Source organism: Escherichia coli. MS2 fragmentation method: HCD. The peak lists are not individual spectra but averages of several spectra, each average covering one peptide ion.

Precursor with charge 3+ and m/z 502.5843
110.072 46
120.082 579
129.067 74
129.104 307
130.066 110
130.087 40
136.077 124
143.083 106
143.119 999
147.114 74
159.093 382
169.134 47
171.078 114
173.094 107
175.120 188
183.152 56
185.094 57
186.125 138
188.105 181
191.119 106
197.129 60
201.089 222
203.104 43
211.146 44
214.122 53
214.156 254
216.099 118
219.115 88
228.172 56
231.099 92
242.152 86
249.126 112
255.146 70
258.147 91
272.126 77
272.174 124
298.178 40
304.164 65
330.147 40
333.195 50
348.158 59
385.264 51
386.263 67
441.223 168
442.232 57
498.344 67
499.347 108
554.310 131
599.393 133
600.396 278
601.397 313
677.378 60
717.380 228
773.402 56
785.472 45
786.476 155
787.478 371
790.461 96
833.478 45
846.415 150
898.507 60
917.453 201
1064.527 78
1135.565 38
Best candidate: [+57.0215]-LAEAFAEYLHER [98%]
Elemental formula: C68H100N18O21
Share of listed intensity explained: 41%
Source protein: Methionine synthase (metH, P13009)
Residues: 1095-1106
Peak labels: a1 at 143.12, immonium F at 120.08, a2 at 214.16, y5 at 717.38, y7 at 917.45, y1 at 175.12, y3 at 441.22, y6 at 846.42, y4 at 554.31, immonium Y at 136.08, b2 at 242.15, y8 at 1064.53, int AEA at 272.13, y2 at 304.16, int EAF at 348.16, b4 at 442.23, immonium H at 110.07, int EAF-H2O at 330.15, y9 at 1135.57